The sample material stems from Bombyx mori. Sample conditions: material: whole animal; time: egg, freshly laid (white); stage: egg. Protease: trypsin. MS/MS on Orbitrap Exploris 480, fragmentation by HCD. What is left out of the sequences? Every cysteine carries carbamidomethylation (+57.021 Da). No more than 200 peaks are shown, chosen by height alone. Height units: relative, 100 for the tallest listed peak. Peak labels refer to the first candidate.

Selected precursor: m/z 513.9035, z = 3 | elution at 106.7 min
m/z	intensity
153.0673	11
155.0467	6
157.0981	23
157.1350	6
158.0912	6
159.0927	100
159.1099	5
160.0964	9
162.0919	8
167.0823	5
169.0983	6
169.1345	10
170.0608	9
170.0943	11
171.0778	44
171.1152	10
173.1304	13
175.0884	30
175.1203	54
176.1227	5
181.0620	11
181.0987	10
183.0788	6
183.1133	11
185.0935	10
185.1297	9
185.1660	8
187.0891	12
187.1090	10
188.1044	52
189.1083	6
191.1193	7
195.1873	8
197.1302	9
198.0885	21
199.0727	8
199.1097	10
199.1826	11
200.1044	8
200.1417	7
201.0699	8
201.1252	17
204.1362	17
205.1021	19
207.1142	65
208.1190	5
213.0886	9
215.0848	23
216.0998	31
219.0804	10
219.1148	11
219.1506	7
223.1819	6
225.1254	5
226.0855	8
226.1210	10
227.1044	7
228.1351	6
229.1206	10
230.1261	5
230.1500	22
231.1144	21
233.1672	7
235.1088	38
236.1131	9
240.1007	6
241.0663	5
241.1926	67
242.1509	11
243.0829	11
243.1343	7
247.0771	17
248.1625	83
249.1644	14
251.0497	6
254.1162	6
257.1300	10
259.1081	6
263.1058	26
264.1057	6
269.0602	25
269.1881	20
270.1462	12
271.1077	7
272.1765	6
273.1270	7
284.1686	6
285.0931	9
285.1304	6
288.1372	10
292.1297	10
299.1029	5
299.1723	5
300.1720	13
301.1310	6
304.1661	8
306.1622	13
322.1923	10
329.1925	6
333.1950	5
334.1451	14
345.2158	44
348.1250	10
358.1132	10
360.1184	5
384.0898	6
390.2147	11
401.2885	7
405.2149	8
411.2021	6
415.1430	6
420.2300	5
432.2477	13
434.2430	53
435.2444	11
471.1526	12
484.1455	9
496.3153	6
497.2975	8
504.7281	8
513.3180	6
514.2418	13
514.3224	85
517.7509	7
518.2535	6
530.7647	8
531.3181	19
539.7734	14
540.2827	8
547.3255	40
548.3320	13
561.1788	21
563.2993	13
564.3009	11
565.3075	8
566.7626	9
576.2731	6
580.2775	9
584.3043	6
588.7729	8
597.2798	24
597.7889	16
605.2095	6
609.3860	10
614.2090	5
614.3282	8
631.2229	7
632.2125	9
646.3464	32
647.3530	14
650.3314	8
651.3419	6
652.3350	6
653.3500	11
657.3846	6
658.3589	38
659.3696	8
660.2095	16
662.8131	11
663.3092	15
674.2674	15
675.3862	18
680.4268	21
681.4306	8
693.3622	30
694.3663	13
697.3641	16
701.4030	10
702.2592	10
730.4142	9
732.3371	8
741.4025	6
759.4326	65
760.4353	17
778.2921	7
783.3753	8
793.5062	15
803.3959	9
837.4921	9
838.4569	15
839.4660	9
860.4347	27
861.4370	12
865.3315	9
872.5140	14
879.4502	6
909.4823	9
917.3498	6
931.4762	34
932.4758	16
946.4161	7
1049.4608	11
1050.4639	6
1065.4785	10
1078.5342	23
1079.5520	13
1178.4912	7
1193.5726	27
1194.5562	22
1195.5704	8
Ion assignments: y2 +TK 248.16 | y3 +W 434.24 | y4 +L 547.33 | y5 +Q 675.39 | y6 +Y 838.46 | y7 +A 909.48 | y9 +D[Cation:Na]F 1193.57 | y9^2+ 597.28 | y10^2+ +M 662.81 | b2 +NT 216.10 | b4 +MD[Cation:Na] 484.15 | b5 +F 631.22 | b6 +A 702.26 | b7 +Y 865.33 | y2-H2O 230.15 | y5-H2O 657.38 | y5-NH3 658.36 | y5-H2O^2+ 329.19 | y9-NH3^2+ 588.77 | b2-H2O 198.09 | b2-NH3 199.07 | a2 188.10 | a6 674.27 | int(YQL) 405.21 | W immonium 159.09 | W immonium isotope 160.10 | a2 isotope 189.11 | y2 isotope 249.16 | y3 isotope 435.24 | y4 isotope 548.33 | y10^2+ isotope 663.31 | y6 isotope 839.47
Likeliest peptide: NTMDFAYQLWTK and a sodium ion in place of a proton (+21.982 Da), position not fixed by the fragments - strong, 90%